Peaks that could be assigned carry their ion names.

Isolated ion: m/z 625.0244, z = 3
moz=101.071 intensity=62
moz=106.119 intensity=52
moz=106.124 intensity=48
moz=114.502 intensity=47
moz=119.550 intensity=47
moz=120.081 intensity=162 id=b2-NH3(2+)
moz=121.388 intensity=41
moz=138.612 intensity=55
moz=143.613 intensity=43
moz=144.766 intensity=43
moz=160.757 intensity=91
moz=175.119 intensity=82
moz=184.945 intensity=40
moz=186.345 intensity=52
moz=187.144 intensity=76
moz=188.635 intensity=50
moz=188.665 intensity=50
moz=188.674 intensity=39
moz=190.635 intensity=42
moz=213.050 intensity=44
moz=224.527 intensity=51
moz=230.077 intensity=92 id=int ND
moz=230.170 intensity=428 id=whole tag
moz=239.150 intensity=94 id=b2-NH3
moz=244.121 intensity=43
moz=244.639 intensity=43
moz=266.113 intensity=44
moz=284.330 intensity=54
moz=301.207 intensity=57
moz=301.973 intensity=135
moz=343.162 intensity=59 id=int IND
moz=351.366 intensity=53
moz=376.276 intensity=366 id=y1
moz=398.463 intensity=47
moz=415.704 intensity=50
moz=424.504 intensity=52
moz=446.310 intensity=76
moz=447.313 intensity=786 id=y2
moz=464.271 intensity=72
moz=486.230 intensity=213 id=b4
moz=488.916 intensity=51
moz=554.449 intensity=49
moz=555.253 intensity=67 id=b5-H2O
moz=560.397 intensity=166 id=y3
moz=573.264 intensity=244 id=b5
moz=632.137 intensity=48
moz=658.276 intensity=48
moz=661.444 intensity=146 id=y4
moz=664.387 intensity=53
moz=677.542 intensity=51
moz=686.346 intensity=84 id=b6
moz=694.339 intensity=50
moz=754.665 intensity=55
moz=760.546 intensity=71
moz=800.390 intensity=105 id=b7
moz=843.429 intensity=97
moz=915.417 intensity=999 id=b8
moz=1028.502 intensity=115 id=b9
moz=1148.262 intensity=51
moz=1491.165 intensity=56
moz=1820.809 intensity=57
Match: VRDDSINDLIATIAK[+229.1629]
Match probability: 0.99
Also possible: none
PTMs: a TMT 6/10/11-plex tag on K15; Elemental formula: C78[13C]4H142N21[15N]O27; Theoretical neutral mass: 1872.0519 Da; Mass error: -0.3 ppm; Cleavages seen: 10 of 14; Taxon: Drosophila melanogaster; Measured neutral mass: 1872.051 Da

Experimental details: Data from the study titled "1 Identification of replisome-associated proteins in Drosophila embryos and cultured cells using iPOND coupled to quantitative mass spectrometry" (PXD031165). Sampled organism(s): Drosophila melanogaster. Recorded for this sample: material: whole embryos; time: 3-5 h after egg laying (post-MZT); extract: iPOND streptavidin pull-down of EdU-labelled nascent chromatin; multiplexed conditions: EdU pulse and thymidine chase replicates. The enzyme used for digestion was trypsin. Peptide fragmentation: HCD.